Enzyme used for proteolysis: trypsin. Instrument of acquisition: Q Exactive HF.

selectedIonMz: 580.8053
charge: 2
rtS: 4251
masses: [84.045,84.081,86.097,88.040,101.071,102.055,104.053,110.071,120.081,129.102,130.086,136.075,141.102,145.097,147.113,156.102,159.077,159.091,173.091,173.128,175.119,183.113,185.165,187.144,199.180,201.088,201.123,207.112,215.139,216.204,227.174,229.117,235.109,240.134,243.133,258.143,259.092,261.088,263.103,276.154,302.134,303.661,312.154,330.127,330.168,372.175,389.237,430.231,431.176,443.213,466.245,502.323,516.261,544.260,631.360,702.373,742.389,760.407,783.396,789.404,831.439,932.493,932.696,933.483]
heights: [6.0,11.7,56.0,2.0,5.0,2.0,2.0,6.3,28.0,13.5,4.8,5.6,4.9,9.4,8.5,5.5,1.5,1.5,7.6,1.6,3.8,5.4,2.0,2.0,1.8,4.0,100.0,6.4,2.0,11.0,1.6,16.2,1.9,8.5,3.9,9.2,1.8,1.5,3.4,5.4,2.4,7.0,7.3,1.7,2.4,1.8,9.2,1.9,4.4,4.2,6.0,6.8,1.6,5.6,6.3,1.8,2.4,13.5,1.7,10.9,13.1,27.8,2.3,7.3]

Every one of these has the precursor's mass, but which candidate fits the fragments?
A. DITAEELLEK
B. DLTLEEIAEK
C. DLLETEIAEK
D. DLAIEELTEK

DITAEELLEK, candidate A. How many b and y ions does each candidate match? 10 for A, 6 for B, 4 for C and 4 for D.

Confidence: 99%
Peaks accounted for:
84.045	imm(E-H2O)
84.081	imm(K-NH3)
86.097	imm(L/I)
88.040	a(1)
102.055	imm(E)
129.102	y(1)-H2O
130.086	y(1)-NH3
145.097	TA-CO internal
147.113	y(1)
173.091	TA internal
187.144	IT-CO internal
199.180	LL-CO internal
201.088	AE internal
201.123	a(2)
215.139	IT internal
227.174	LL internal
229.117	b(2)
243.133	EL internal
258.143	y(2)-H2O
259.092	EE internal
276.154	y(2)
302.134	TAE internal
312.154	b(3)-H2O
330.127	AEE internal
330.168	b(3)
372.175	EEL internal
389.237	y(3)
431.176	TAEE internal
443.213	AEEL internal
502.323	y(4)
631.360	y(5)
742.389	y(6)-H2O
760.407	y(6)
831.439	y(7)
932.493	y(8)